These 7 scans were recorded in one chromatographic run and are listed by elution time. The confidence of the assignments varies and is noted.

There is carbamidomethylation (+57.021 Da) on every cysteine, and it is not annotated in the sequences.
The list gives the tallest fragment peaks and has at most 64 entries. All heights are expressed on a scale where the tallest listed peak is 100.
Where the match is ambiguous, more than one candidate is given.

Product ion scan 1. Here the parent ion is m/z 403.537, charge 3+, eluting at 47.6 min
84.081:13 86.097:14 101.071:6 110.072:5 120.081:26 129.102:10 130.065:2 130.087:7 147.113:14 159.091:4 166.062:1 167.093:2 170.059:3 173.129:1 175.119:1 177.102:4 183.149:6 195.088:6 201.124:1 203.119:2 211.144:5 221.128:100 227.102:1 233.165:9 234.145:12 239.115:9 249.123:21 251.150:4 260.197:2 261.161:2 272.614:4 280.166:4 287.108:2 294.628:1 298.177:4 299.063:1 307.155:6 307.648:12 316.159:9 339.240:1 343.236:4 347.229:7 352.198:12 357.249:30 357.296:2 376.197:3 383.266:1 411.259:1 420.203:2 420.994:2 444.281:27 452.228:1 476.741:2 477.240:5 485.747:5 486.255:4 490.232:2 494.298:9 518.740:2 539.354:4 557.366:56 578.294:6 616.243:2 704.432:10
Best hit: THLPEVFLSK with a calcium ion in place of two protons (+37.947 Da); the site is not settled [probable, 90%]
Protein's organism: Homo sapiens
Matched peaks:
y1 147.113
y2 234.145
y3 347.229
y4 494.298
y8²⁺ 485.747
b2 239.115
b3 352.198
b5 616.243
y1-H2O 129.102
y1-NH3 130.087
y7-H2O²⁺ 420.203
y8-H2O²⁺ 476.741
y8-NH3²⁺ 477.240
K-NH3 immonium 84.081
L/I immonium 86.097
H immonium 110.072
F immonium 120.081

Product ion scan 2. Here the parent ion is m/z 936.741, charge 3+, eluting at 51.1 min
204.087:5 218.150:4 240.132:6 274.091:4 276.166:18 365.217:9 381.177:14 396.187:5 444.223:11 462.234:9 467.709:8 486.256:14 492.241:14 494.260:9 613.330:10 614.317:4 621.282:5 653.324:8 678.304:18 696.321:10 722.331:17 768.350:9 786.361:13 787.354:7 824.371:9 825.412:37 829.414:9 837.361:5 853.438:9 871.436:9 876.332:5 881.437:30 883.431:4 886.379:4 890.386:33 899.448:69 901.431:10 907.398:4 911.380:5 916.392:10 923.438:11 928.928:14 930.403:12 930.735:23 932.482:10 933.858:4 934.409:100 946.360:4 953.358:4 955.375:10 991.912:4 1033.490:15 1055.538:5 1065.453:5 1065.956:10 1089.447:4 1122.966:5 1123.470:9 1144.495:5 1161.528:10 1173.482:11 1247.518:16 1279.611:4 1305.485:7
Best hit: EGKFTDSEN(+0.98)VCQERDADPDTFFAK selected as M+1 [favoured, 65%]; else EGKFTDSENVCQ(+0.98)ERDADPDTFFAK selected as M+1 [outside chance, 20%]
Protein's organism: Homo sapiens
Matched peaks, assuming the first:
y2 218.150
y3 365.217
y5 613.330
y7 825.412
y18²⁺ 1065.453
y19²⁺ 1122.966
y20²⁺ 1173.482
b4 462.234
b6 678.304
b17²⁺ 991.912
b4-H2O 444.223
b19-NH3²⁺ 1089.447
prec-H2O³⁺ 930.403
prec-NH3³⁺ 930.735
int. TFF 396.187
int. KFTD 492.241
y18²⁺ 13C 1065.956
y19²⁺ 13C 1123.470

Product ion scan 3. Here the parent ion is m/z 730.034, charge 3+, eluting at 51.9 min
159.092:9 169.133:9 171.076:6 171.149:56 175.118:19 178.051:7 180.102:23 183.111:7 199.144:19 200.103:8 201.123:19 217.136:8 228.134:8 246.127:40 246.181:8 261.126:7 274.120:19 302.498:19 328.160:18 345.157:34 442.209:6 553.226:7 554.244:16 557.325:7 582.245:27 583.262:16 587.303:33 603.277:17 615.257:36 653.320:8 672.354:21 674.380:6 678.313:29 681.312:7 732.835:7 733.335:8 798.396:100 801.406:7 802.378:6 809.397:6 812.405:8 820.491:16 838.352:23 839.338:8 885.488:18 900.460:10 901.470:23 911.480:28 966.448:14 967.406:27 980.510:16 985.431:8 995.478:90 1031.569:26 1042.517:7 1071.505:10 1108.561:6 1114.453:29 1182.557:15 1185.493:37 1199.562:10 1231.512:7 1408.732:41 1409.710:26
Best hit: unassigned

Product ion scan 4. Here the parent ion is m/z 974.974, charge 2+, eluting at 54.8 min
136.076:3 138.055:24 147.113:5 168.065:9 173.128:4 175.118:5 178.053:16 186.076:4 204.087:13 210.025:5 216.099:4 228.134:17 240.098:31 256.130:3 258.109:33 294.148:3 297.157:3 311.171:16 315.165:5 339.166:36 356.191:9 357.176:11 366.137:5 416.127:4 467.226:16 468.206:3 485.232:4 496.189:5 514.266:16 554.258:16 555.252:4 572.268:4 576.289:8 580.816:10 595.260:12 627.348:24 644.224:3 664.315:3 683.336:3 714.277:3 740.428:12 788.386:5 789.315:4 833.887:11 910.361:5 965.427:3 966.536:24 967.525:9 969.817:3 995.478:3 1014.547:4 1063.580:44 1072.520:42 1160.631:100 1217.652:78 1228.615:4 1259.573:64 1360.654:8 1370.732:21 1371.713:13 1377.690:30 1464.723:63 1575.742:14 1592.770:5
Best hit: EQVQSCGPPPELLN(-17.03)GNVK [outside chance, 35%]; else EQVQSCGPPPELLNGN(-17.03)VK [outside chance, 35%]
Positional isomers that this scan does not fully resolve.
Matched peaks, assuming the first:
y1 147.113
y5 514.266
y6 627.348
y7 740.428
y9 966.536
y10 1063.580
y11 1160.631
y11²⁺ 580.816
y12 1217.652
y13 1377.690
y14 1464.723
y15 1592.770
b2 258.109
b3 357.176
b4 485.232
b5 572.268
b7 789.315
y13-NH3 1360.654
y15-NH3 1575.742
y15-NH3²⁺ 788.386
b2-H2O 240.098
b3-H2O 339.166
b4-H2O 467.226
b4-NH3 468.206
b5-H2O 554.258
b5-NH3 555.252
b6-H2O 714.277
b9-H2O 965.427
int. QS 216.099
int. QV 228.134
int. VQS-H2O 297.157
int. VQS 315.165
int. QVQ 356.191

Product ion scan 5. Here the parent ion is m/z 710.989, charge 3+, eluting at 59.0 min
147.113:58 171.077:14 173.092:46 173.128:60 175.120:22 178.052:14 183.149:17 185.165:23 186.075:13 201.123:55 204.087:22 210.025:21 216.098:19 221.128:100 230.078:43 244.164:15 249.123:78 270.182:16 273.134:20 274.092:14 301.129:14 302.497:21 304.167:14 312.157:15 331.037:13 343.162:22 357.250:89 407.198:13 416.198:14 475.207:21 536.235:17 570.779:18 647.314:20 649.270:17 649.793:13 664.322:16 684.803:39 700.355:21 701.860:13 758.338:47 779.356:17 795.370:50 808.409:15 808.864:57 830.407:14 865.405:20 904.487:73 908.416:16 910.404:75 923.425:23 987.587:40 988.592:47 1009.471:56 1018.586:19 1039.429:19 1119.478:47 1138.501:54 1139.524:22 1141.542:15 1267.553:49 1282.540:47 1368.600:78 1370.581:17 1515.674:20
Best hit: ATNDLTFTEEVDMKEMEK [secure, 99%]
Chemical formula: C89H143N21O35S2
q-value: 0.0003
Protein's organism: Homo sapiens
Cleavage: one end was not made by the enzyme
Order not fixed by the main ion series: A1-T2, N3-D4, M13-K14, M16-E17
Matched peaks:
y1 147.113
y3 407.198
y4 536.235
y6 795.370
y7 910.404
y8 1009.471
y9 1138.501
y10 1267.553
y11 1368.600
y11²⁺ 684.803
y12 1515.674
y12²⁺ 758.338
y13²⁺ 808.864
y14²⁺ 865.405
b2 173.092
y5-NH3 647.314
int. NDL 343.162

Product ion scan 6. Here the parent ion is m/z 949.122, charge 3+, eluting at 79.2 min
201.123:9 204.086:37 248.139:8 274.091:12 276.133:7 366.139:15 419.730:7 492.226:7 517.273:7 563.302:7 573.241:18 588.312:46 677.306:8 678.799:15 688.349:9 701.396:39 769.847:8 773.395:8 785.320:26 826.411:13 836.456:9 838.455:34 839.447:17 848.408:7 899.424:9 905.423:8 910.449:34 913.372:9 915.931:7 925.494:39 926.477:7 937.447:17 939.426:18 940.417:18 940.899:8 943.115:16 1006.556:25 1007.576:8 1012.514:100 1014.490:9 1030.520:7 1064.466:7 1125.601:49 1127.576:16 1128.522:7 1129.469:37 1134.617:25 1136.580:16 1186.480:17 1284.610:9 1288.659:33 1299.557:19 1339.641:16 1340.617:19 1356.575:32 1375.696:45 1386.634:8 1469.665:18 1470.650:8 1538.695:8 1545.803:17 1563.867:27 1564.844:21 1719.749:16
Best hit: N(+0.98)WRDPDQTDGLGLSYLSSHIANVER selected as M+1 [probable, 90%]
Chemical formula: C122H186N36O43
Protein's organism: Homo sapiens
Order not fixed by the main ion series: W2-D4, P5-D6, T8-D9, N22-R25
Matched peaks:
y4 517.273
y5 588.312
y6 701.396
y7 838.455
y7²⁺ 419.730
y8 925.494
y9 1012.514
y10 1125.601
y10²⁺ 563.302
y11 1288.659
y12 1375.696
y12²⁺ 688.349
y14 1545.803
y14²⁺ 773.395
y19²⁺ 1030.520
y21²⁺ 1136.580
y24³⁺ 910.449
b4 573.241
b6 785.320
b7 913.372
b9 1129.469
b10 1186.480
b11 1299.557
b12 1356.575
b12²⁺ 678.799
b13 1469.665
b15 1719.749
y21-H2O²⁺ 1127.576
b14-H2O 1538.695
b14-H2O²⁺ 769.847
prec-NH3³⁺ 943.115
int. LS 201.123

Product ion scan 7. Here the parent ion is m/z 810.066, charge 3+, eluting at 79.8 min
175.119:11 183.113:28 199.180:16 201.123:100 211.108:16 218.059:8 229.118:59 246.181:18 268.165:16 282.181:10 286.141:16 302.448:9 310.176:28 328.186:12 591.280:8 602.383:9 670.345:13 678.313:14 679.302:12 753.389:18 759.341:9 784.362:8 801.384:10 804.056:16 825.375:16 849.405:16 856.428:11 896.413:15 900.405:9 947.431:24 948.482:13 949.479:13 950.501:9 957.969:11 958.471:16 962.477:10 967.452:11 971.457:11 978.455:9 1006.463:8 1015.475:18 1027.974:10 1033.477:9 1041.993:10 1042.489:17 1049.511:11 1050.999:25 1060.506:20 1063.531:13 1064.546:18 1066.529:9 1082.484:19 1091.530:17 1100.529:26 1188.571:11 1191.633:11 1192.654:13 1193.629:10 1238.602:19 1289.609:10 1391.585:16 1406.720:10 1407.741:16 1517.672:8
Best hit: EVVADSVWVDVKDSCVGSLVVK + a potassium ion in place of a proton (+37.956 Da) (site open) [uncertain, 40%]
Matched peaks:
y2 246.181
y6 602.383
y10 1063.531
y11 1191.633
y17²⁺ 957.969
y18²⁺ 1015.475
y19²⁺ 1050.999
y20²⁺ 1100.529
b2 229.118
b3 328.186
b14²⁺ 784.362
b19²⁺ 1042.489
y18-H2O²⁺ 1006.463
y19-H2O²⁺ 1041.993
y20-H2O²⁺ 1091.530
b2-H2O 211.108
b3-H2O 310.176
b19-H2O²⁺ 1033.477
a2 201.123
prec-H2O³⁺ 804.056
int. VAD 286.141
y17²⁺ 13C 958.471

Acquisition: Material from Homo sapiens was analysed. Experimental condition: material: depleted plasma; treatment: adalimumab; clinical group: axial spondyloarthritis, responder. enzyme=trypsin. Instrument: Q Exactive HF.